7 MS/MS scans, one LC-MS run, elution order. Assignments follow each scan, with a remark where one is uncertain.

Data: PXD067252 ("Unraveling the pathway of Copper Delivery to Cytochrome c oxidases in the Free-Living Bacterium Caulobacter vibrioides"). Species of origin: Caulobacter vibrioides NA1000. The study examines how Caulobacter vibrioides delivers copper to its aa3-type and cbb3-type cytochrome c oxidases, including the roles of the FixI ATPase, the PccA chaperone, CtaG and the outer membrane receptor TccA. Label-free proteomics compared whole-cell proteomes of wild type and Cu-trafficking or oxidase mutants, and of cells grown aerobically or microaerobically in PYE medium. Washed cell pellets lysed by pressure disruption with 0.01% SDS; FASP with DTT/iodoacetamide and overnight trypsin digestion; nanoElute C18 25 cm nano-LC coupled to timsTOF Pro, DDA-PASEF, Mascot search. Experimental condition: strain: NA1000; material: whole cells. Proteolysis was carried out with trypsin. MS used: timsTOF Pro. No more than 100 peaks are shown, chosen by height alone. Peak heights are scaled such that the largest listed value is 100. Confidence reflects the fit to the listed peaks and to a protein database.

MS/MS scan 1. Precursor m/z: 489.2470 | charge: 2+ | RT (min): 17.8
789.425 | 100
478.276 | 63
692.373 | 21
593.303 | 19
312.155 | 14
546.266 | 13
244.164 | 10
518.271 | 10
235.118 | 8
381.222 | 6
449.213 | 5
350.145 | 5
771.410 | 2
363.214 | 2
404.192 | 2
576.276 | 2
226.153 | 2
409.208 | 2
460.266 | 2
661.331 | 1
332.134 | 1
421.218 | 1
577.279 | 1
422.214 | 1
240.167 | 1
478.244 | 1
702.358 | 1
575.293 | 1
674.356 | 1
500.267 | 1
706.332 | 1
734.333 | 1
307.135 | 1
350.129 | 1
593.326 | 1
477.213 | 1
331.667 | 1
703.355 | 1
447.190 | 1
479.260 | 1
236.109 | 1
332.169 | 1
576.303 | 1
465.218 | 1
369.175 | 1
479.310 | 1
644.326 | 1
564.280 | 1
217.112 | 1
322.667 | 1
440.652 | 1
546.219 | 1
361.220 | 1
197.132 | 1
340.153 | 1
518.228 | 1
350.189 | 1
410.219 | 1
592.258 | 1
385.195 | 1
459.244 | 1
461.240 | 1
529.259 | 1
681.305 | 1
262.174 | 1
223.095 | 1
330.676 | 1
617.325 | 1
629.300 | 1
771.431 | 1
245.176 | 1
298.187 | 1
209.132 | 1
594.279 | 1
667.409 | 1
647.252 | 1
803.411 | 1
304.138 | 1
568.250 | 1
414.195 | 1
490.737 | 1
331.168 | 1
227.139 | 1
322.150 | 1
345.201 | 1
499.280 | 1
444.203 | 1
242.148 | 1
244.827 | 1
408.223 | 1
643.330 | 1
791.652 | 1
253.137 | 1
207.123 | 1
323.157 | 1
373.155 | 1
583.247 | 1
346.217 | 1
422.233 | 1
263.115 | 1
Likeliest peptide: GMPVDPHPK
Estimated confidence: 0.99
Modified residues: none | Matched intensity: 86%
Peak assignments: 789.425 y7, 478.276 y4, 692.373 y6, 593.303 y5, 312.155 PVD internal, 546.266 PVDPH internal, 244.164 y2, 235.118 PH internal, 381.222 y3, 449.213 VDPH internal, 350.145 DPH internal, 771.410 y7-18, 363.214 y3-18, 576.276 y5-17, 226.153 y2-18, 409.208 PVDP internal, 460.266 y4-18, 577.279 y5-17 isotope, 575.293 y5-18, 674.356 y6-18, 706.332 a7, 734.333 b7, 332.169 PHP internal, 385.195 b4, 227.139 y2-17, 207.123 PH-28 internal

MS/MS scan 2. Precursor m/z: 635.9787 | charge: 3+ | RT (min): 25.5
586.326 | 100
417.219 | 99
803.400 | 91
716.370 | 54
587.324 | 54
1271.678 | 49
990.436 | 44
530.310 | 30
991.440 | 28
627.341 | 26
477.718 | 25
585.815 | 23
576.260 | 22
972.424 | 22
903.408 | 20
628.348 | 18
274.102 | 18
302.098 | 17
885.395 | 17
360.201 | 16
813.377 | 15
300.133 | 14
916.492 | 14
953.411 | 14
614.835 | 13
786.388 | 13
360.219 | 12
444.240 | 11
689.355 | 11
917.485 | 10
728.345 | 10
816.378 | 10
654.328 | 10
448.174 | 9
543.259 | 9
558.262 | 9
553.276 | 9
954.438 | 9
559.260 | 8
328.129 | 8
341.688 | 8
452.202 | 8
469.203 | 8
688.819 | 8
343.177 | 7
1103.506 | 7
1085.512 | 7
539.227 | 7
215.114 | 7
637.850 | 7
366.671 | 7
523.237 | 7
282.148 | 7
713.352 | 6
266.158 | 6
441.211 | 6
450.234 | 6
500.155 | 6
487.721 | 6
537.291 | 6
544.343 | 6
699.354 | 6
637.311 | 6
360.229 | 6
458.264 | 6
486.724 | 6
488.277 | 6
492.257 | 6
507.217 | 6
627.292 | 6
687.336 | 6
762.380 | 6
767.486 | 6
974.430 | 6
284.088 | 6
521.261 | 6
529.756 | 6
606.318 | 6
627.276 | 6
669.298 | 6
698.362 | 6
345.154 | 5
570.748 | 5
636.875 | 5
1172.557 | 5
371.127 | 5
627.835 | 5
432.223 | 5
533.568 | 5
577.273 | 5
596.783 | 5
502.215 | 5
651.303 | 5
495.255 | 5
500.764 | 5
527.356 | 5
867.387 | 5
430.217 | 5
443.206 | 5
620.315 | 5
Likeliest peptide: DGELKSEGSSISEGIGQGR
Estimated confidence: 0.99
Modified residues: none | Matched intensity: 44%
Peak assignments: 417.219 y4, 803.400 y8, 716.370 y7, 990.436 b10, 530.310 y5, 991.440 b10 isotope, 972.424 b10-18, 903.408 b9, 274.102 a3, 302.098 b3, 885.395 b9-18, 360.201 y3, 916.492 y9, 786.388 y8-17, 816.378 b8, 543.259 b11-18(2+), 452.202 b9(2+), 688.819 b14(2+), 343.177 y3-17, 1103.506 b11, 1085.512 b11-18, 215.114 y2-17, 450.234 y9-17(2+), 699.354 y7-17, 458.264 ELKS internal, 486.724 b10-18(2+), 284.088 b3-18, 698.362 y7-18, 1172.557 b12-18, 651.303 b13-18(2+), 443.206 b9-18(2+)

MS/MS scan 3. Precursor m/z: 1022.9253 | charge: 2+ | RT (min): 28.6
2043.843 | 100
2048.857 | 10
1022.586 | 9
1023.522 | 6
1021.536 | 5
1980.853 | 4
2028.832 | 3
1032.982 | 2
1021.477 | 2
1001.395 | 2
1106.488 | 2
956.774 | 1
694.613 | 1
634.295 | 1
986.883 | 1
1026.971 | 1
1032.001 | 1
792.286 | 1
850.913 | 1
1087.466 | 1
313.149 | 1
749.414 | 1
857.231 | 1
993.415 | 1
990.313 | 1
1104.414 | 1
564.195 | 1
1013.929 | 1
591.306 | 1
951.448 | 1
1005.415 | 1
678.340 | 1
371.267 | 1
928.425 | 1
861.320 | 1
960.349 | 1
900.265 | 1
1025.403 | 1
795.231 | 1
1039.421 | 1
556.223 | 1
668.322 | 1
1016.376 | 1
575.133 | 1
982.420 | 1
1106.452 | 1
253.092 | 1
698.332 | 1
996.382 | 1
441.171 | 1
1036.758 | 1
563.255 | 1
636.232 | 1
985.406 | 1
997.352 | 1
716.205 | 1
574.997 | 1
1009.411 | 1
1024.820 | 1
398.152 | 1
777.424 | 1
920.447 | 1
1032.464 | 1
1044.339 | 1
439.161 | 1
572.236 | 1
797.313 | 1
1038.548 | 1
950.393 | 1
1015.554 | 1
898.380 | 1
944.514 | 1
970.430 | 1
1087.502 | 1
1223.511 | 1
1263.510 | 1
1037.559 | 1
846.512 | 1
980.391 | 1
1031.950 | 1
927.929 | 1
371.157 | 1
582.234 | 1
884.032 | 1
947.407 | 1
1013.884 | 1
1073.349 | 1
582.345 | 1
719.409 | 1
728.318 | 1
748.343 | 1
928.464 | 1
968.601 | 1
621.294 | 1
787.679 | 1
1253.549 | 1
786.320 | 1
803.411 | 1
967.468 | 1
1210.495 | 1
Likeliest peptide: HDYM[Oxidation]QTFGVDSNADIC[Carbamidomethyl]R
Estimated confidence: 0.60
Peak assignments: 1106.488 y10, 634.295 y5, 792.286 b6, 1013.929 p-18(2+), 253.092 b2, 996.382 b8, 563.255 y4, 398.152 b3-18, 950.393 y8, 748.343 y6, 1253.549 y11, 1210.495 b10

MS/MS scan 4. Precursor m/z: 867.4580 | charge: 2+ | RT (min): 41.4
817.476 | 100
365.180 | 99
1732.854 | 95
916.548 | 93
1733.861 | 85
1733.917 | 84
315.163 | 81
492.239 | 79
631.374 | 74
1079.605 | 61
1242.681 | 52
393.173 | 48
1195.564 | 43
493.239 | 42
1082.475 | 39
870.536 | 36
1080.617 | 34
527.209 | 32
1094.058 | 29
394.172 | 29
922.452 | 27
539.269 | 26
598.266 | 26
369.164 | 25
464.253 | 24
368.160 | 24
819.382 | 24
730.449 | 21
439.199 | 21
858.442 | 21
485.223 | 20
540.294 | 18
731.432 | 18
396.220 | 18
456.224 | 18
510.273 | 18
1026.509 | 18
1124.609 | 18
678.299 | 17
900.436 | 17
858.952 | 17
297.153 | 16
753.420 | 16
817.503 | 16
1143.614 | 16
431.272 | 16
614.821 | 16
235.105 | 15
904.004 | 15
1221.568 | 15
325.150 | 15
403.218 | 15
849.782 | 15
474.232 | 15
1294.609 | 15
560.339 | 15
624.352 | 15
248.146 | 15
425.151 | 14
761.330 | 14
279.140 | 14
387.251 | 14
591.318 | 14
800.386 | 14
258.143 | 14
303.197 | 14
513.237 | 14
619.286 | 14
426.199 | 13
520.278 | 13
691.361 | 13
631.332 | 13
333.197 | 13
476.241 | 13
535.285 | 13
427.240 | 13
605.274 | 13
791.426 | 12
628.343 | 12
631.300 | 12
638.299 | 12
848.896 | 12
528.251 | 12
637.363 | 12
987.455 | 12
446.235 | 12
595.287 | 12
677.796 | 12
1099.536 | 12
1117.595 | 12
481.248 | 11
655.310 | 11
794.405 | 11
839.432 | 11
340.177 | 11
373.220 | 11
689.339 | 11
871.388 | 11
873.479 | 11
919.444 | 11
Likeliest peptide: TSGFVYYVSVAGVTGVK
Estimated confidence: 0.99
Modified residues: none | Matched intensity: 41%
Peak assignments: 817.476 y9, 365.180 a4, 916.548 y10, 1733.917 p, 315.163 SVAG internal, 492.239 b5, 631.374 y7, 1079.605 y11, 1242.681 y12, 393.173 b4, 493.239 b5 isotope, 1080.617 y11 isotope, 730.449 y8, 858.442 p-18(2+), 858.952 p-18(2+) isotope, 474.232 b5-18, 560.339 y6, 258.143 SVA internal, 303.197 y3, 513.237 YYVS internal, 426.199 VYY internal, 655.310 b6

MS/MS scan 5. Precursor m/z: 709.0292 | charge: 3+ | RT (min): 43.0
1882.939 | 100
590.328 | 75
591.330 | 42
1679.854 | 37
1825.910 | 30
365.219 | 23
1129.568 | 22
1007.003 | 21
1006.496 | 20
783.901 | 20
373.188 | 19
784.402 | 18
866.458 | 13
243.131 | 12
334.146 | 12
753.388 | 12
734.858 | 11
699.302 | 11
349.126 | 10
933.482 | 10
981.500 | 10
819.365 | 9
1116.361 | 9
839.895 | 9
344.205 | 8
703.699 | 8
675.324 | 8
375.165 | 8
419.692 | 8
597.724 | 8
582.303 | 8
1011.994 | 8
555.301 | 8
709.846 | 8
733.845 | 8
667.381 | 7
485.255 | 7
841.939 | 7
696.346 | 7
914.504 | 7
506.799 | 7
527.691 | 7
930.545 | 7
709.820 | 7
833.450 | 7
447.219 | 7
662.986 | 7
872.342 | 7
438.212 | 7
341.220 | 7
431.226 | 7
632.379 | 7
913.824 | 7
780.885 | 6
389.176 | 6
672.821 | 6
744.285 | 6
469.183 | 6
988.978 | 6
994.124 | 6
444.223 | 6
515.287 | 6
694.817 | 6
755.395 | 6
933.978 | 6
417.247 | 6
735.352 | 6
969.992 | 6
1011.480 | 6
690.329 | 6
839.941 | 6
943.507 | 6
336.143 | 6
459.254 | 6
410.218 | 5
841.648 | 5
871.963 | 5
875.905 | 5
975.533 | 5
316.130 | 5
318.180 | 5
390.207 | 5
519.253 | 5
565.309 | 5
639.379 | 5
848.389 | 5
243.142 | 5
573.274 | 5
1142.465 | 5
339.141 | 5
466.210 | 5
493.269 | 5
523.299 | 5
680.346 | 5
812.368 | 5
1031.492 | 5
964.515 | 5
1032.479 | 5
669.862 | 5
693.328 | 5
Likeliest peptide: LEGFIVSNHFDLYPQFAK
Estimated confidence: 0.99
Modified residues: none | Matched intensity: 42%
Peak assignments: 1882.939 y16, 590.328 y5, 591.330 y5 isotope, 1825.910 y15, 365.219 y3, 1007.003 y17(2+) isotope, 1006.496 y17(2+), 866.458 y7, 243.131 b2, 753.388 y6, 933.482 y16-17(2+), 981.500 y8, 733.845 y12(2+), 447.219 b4, 444.223 PQFA internal, 933.978 y16-17(2+) isotope, 417.247 GFIV internal, 690.329 y11(2+), 839.941 y14(2+), 318.180 GFI internal, 339.141 SNH internal, 493.269 y4

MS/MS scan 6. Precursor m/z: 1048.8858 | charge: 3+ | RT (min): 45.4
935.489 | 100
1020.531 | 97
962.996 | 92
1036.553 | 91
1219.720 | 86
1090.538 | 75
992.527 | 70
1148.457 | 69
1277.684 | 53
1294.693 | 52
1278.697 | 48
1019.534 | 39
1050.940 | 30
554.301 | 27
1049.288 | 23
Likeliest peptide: GGLSAGDDGVRAEASLINALGLAPGQEITHVR
Estimated confidence: 0.60
Peak assignments: 962.996 b21(2+), 1036.553 y9, 1277.684 y12, 1278.697 y12 isotope, 1019.534 b22(2+), 554.301 y10(2+)

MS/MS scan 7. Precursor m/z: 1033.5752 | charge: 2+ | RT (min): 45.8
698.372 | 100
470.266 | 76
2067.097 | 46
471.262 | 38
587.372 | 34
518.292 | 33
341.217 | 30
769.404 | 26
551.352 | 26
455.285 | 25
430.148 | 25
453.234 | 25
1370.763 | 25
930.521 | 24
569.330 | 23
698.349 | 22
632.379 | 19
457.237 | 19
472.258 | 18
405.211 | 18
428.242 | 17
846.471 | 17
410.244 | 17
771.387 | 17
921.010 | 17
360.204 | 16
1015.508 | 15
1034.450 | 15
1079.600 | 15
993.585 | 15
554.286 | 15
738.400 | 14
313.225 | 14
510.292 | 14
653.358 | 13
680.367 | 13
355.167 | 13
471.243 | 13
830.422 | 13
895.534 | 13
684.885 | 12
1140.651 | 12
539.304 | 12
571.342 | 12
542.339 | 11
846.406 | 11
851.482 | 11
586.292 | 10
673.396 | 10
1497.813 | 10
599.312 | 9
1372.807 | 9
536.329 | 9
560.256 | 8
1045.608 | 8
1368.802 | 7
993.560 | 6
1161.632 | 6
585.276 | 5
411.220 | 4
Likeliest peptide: NLLEVEPEVLADLIAATQK
Estimated confidence: 0.90
Modified residues: none | Matched intensity: 36%
Peak assignments: 698.372 b6, 470.266 b4, 518.292 y5, 341.217 b3, 455.285 LLEV internal, 453.234 b4-17, 930.521 y9, 569.330 b5, 313.225 a3, 510.292 PEVLA internal, 680.367 b6-18, 471.243 LEVE internal, 684.885 y13(2+), 1497.813 y14